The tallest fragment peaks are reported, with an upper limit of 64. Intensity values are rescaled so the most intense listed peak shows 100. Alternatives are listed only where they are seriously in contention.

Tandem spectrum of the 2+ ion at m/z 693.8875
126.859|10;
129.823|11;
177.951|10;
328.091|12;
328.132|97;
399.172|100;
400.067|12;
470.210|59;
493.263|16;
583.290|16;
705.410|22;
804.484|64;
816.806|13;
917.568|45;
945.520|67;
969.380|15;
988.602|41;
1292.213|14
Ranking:
  C[Pyro-carbamidomethyl]LAAAIVVITTSGK	about even
Neutral mass: 1385.760 Da
What each peak is: 328.132: b3, 399.172: b4, 470.210: b5, 493.263: y5, 583.290: b6, 705.410: y7, 804.484: y8, 917.568: y9, 988.602: y10

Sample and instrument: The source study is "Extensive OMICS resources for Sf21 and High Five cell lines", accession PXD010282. Species listed for the study: Spodoptera frugiperda and Trichoplusia ni. Experimental condition: strain: High Five; material: cells; extract: tryptic peptides, high pH reversed-phase prefractionated; method: MaxQuant Andromeda peak list, HCD FTMS. The sample was digested using trypsin. Processing: isotope clusters collapsed and converted to charge 1; other peaks left as measured.